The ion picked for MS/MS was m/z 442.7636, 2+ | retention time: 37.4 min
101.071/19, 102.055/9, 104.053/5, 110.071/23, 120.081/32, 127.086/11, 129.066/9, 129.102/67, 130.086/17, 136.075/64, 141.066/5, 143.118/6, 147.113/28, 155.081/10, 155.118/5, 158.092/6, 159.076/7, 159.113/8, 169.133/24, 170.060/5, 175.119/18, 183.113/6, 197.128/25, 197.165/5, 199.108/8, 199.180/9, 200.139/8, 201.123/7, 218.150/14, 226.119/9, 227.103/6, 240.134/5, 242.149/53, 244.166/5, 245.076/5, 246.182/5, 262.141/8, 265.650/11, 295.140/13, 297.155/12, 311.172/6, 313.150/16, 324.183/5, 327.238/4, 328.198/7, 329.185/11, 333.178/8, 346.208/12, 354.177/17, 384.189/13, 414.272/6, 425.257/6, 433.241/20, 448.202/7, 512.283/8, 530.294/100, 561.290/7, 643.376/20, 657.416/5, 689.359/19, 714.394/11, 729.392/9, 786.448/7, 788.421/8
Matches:
1. AGLLPSQAK (secure, 99%)
Formula: C39H69N11O12 | Theoretical neutral mass: 883.5127 Da | Precursor mass error: -0.1 ppm | Explained intensity: 49% | Bonds covered: 7 of 8 | Taxon: Cupriavidus metallidurans | Order not shown by the fragments: A1-G2
Labelled peaks:
- y5, 530.29
- y1-H2O, 129.10
- b3, 242.15
- y1, 147.11
- y6, 643.38
- y4, 433.24
- a2, 101.07
- y1-NH3, 130.09
- int(PSQ), 313.15
- y2, 218.15
- int(PSQA), 384.19
- int(PSQ-H2O), 295.14
- y3, 346.21
- y3-NH3, 329.19
- y5++, 265.65
- b2, 129.07
- y2-H2O, 200.14
- y5-H2O, 512.28
- y3-H2O, 328.20
- y2-NH3, 201.12

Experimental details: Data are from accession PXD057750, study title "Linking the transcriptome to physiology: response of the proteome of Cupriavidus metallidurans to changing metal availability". Origin (species): Cupriavidus metallidurans CH34. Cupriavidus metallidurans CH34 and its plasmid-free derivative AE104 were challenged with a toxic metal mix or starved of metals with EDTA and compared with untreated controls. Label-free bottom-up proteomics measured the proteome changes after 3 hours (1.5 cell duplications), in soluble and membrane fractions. Conditions of this sample: medium: Tris-buffered mineral salt medium with sodium gluconate. For digestion, trypsin was used. Fragmentation was carried out by HCD, with Orbitrap Exploris 480 as the instrument.